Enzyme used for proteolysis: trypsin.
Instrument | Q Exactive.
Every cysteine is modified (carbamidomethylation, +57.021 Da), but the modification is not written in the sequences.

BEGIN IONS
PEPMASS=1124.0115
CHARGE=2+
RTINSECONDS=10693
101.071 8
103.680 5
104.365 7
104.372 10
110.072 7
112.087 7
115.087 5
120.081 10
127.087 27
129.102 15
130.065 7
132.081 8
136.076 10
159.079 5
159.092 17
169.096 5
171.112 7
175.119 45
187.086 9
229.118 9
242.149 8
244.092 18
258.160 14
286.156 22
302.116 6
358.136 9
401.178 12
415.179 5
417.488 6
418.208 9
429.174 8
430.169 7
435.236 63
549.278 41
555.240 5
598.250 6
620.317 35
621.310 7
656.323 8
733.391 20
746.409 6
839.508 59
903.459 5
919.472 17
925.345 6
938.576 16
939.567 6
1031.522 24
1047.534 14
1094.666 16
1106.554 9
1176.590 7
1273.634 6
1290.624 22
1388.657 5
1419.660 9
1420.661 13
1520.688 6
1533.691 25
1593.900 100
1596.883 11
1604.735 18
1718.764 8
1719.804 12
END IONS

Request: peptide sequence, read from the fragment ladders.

The precursor m/z of 1124.0115 at charge 2+ translates to a neutral mass of 2246.008 Da.

The y ions, taken from the C-terminus, build up from water plus a proton (19.018):
y1 175.119: +156.101 = R
y3 435.236: +260.117 = a gap (could be L/I + M(+15.99), or P + Y, in either order)
y4 549.278: +114.042 = N
y5 620.317: +71.039 = A
y6 733.391: +113.074 = L/I
y7 919.472: +186.081 = W
y8 1047.534: +128.062 = Q
y9 1176.590: +129.056 = E
y10 1290.624: +114.034 = N
y11 1419.660: +129.036 = E
y12 1533.691: +114.031 = N
y13 1604.735: +71.044 = A
y14 1718.764: +114.029 = N
Whole peptide (MH+) minus the last y ion: 528.25 = a stretch of undetermined residues

Starting from a proton (1.007), the b series reads from the N-terminus:
b2 286.156: +285.149 = a gap (could be E + R, or V + W, in either order)
b3 401.178: +115.022 = D

The complement of y 1718.764 lies 128.08 from b 401.178: Q

Result: (285.149 Da)DQNANENEQWLAN(260.117 Da)R, incomplete where a mass is shown. L is written for L/I.

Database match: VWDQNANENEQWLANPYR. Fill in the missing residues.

VW accounts for the 285.149 gap (calc. 285.148).
PY accounts for the 260.117 gap (calc. 260.116).
The peptide's calculated mass is 2246.014 Da.

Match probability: 99%
Marked peaks: 101.07 -> imm(Q), 112.09 -> imm(R-17), 136.08 -> imm(Y), 159.09 -> imm(W), 175.12 -> y1, 244.09 -> int(DQ), 258.16 -> a2, 286.16 -> b2, 358.14 -> int(DQN), 401.18 -> b3, 418.21 -> y3-17, 429.17 -> int(DQNA), 430.17 -> int(WDQ), 435.24 -> y3, 549.28 -> y4, 620.32 -> y5, 733.39 -> y6, 919.47 -> y7, 1047.53 -> y8, 1176.59 -> y9, 1290.62 -> y10, 1419.66 -> y11, 1420.66 -> y11 M+1, 1533.69 -> y12, 1604.74 -> y13, 1718.76 -> y14